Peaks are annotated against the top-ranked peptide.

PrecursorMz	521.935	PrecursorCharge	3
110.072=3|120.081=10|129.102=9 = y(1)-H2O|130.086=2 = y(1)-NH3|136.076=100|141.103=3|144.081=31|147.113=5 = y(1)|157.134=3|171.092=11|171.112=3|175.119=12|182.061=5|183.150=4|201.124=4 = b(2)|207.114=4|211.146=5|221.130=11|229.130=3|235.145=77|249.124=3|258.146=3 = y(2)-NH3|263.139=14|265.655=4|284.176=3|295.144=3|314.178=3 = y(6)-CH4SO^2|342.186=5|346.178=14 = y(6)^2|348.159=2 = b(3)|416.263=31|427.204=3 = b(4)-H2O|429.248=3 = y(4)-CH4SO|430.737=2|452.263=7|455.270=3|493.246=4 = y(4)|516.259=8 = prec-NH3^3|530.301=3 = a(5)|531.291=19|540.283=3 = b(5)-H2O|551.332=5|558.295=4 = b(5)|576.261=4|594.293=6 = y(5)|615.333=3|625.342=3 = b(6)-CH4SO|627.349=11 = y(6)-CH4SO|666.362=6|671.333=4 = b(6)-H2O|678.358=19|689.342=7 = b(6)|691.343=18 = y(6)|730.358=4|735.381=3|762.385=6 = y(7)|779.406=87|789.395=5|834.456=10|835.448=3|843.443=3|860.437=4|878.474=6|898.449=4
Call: ISM(ox)PIMIAPTAM(ox)QK (confidence 90%)
Monoisotopic mass: 1562.7870 Da; Observed mass: 1562.783 Da; Residues whose order the peaks leave open: I1-S2, P4-I5, A11-Q13

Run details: The sample was digested using trypsin. The peptide ions were fragmented by HCD.